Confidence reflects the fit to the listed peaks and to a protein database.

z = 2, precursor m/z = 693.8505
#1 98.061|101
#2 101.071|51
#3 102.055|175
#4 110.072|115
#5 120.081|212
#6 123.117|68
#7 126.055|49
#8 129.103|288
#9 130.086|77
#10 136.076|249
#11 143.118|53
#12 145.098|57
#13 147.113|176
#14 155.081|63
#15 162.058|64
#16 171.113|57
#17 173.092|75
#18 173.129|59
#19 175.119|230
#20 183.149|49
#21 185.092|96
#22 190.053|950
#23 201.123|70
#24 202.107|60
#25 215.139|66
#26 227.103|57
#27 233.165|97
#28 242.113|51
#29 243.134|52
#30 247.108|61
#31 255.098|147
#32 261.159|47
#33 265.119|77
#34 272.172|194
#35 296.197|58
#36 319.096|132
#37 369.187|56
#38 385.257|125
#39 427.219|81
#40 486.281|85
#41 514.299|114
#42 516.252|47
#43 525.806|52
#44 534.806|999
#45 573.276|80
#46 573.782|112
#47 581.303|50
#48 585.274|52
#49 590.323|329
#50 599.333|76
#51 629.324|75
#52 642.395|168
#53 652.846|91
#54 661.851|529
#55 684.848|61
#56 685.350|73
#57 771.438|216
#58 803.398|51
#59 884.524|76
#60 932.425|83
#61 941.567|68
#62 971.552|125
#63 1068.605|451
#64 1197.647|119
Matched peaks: y9++ (534.806); b1+ (190.053); precursor-CH4SO++ (661.851); y9+ (1068.605); y10-H2O++ (590.323); y1+ (175.119); y6+ (771.438); y2+ (272.172); E immonium (102.055); y5+ (642.395); b2-CH4SO+ (255.098); b2+ (319.096); y3+ (385.257); y8+ (971.552); y10+ (1197.647); y4+ (514.299); internal PS (185.092); y8++ (486.281); internal EPSI (427.219); y7+ (884.524); y10++ (599.333); precursor-H2O++ isotope (685.350); internal SI (201.123); internal IE-CO (215.139); a1+ (162.058); precursor-H2O++ (684.848); internal SI-CO (173.129); internal EP (227.103); internal IE (243.134); y9-H2O++ (525.806)
Call: [+42.0106]-M[+15.9949]EPSIEKELPR
Confidence: very strong, 99%
Modifications: acetylation on the N-terminus and oxidation on M1
Calculated mass: 1385.6861 Da
Precursor error: +0.3 ppm
Share of listed intensity explained: 67%
Bond coverage: 10 of 10
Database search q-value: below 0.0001
Protein: Uncharacterized protein (Esi_0177_0008, D7FN77)
Species: Ectocarpus siliculosus
Residues whose order the peaks leave open: none

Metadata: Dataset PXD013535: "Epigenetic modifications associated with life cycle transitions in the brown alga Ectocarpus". Sample from Ectocarpus siliculosus. Protease: trypsin. Mass spectrometer: Q Exactive HF-X. Fragmentation method: HCD.